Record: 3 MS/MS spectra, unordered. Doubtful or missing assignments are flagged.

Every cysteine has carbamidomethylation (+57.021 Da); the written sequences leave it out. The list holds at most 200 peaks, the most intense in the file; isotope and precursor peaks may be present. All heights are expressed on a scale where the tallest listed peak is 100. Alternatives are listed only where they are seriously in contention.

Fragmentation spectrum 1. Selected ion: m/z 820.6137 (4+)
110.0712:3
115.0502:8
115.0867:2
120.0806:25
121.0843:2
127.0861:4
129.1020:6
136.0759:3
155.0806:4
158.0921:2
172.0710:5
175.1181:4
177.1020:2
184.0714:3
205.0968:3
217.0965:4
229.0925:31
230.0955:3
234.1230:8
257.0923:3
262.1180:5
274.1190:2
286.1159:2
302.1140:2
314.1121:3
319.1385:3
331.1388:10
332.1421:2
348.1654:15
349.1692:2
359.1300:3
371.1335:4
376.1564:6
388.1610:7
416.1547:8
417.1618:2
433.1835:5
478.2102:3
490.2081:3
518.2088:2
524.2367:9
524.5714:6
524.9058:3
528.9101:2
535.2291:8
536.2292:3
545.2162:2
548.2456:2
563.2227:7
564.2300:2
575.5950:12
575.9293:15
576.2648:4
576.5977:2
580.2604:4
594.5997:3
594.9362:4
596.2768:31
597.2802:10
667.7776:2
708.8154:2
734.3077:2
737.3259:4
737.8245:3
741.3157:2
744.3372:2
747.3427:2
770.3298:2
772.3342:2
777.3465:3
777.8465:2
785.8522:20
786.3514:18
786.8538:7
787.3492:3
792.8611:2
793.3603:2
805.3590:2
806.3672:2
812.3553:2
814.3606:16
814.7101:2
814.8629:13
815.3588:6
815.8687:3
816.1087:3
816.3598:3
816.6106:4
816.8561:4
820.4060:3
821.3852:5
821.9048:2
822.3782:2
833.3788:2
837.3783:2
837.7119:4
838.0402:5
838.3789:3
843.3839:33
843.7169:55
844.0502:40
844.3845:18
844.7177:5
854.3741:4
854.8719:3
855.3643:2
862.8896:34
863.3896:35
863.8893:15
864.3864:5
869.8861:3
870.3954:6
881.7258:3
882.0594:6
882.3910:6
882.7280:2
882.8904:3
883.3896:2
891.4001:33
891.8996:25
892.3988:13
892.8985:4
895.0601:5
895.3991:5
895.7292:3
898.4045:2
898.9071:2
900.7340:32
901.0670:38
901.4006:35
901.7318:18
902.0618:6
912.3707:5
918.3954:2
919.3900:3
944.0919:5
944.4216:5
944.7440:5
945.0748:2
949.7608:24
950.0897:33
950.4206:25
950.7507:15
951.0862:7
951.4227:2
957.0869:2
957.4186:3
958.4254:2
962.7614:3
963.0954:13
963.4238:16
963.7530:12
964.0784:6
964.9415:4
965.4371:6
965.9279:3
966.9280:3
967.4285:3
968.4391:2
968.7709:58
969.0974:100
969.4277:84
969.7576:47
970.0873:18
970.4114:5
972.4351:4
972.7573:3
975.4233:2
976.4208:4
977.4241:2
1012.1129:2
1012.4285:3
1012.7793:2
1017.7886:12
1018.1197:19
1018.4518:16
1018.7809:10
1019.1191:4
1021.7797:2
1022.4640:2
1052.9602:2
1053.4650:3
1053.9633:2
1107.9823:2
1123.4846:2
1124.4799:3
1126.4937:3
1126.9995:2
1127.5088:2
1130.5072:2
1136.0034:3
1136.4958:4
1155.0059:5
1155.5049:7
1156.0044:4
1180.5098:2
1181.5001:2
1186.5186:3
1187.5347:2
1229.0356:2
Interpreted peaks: none made
Possible peptides: unknown

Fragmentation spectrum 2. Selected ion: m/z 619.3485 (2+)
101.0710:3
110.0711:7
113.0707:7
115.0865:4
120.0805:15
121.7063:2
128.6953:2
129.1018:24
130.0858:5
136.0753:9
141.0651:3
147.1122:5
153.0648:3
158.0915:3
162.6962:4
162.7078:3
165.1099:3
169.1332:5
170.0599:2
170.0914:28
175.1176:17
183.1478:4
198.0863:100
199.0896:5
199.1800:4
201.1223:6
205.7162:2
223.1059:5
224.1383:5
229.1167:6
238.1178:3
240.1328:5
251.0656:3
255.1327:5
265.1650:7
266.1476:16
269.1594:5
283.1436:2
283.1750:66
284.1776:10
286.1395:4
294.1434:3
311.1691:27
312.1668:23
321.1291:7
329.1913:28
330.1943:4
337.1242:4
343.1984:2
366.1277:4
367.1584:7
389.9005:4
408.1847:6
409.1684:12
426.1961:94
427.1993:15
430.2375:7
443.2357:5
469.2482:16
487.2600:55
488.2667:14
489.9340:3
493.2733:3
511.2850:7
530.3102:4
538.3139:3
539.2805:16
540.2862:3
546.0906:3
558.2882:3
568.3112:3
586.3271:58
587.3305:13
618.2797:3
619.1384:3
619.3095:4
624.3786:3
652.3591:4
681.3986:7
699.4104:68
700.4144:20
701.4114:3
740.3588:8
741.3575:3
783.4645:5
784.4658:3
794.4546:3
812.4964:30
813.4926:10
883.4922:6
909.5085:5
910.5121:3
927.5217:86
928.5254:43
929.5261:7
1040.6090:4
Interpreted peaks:
113.0707 a1
141.0651 b1
158.0915 y1-NH3
170.0914 a2
175.1176 y1
198.0863 b2
199.0896 b2 isotope
201.1223 internal ID-CO
229.1167 internal ID
283.1750 a3
284.1776 a3 isotope
286.1395 internal GID
294.1434 b3-NH3
311.1691 b3
312.1668 y3-NH3
329.1913 y3
330.1943 y3 isotope
408.1847 b4-H2O
409.1684 b4-NH3
426.1961 b4
427.1993 b4 isotope
430.2375 y4
469.2482 y5-H2O
487.2600 y5
488.2667 y5 isotope
511.2850 a5
539.2805 b5
540.2862 b5 isotope
568.3112 y6-H2O
586.3271 y6
587.3305 y6 isotope
652.3591 b6
681.3986 y7-H2O
699.4104 y7
700.4144 y7 isotope
701.4114 y7 2nd isotope
812.4964 y8
813.4926 y8 isotope
927.5217 y9
928.5254 y9 isotope
929.5261 y9 2nd isotope
1040.6090 y10
Possible peptides:
- [+26.0157]-NGIDILVGTPGR (prob. 85%)

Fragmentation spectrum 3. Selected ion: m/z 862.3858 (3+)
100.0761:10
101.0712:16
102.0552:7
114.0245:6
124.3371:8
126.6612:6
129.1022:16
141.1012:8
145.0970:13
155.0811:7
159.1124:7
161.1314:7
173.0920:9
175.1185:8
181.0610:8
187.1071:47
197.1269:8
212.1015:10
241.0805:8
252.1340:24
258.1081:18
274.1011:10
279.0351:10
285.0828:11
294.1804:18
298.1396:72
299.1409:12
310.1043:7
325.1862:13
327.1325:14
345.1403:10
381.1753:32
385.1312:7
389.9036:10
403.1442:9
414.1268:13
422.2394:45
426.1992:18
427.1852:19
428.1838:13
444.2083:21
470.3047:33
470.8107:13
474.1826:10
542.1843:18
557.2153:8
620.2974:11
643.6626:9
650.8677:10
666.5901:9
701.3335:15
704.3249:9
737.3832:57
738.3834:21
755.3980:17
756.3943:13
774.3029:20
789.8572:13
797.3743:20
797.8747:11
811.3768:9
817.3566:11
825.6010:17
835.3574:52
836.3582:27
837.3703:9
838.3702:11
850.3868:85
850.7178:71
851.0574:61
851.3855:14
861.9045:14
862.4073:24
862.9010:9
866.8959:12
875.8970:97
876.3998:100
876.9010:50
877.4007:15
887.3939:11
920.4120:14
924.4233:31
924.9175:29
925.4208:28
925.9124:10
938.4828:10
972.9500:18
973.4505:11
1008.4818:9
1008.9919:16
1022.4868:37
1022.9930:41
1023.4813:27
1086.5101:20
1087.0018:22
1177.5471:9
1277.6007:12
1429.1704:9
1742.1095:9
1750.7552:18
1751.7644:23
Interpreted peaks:
100.0761 y1-H2O
101.0712 imm(Q)
102.0552 imm(E)
145.0970 a2
155.0811 b2-H2O
173.0920 b2
187.1071 y2-H3PO4
197.1269 internal PV
212.1015 b3-H2O
258.1081 internal QE
274.1011 internal TGD
285.0828 y2
294.1804 internal PPV
325.1862 internal PVQ
327.1325 b4-H2O
345.1403 b4
403.1442 internal TGDE
414.1268 y3
422.2394 internal PPVQ
444.2083 y4-H3PO4
474.1826 b5
542.1843 y4
557.2153 b6-H2O
701.3335 b14++
737.3832 y7-H3PO4
738.3834 y7-H3PO4 isotope
811.3768 b16++
835.3574 y7
836.3582 y7 isotope
866.8959 b17-H2O++
875.8970 b17++
876.3998 b17++ isotope
876.9010 b17++ 2nd isotope
877.4007 b17++ 3rd isotope
924.4233 b18++
924.9175 b18++ isotope
925.4208 b18++ 2nd isotope
972.9500 b19++
973.4505 b19++ isotope
1022.4868 b20++
1022.9930 b20++ isotope
1086.5101 b21++
Possible peptides:
- ATGDETGAKVERADGYEPPVQES[+79.9663]V (prob. 80%)

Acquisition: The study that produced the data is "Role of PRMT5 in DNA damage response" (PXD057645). The sample was prepared from Homo sapiens. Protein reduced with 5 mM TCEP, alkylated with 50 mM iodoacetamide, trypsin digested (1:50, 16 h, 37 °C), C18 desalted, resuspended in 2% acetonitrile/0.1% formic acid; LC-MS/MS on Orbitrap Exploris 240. The protease used was trypsin. Peptides were fragmented with HCD and the spectra were recorded on Orbitrap Exploris 240.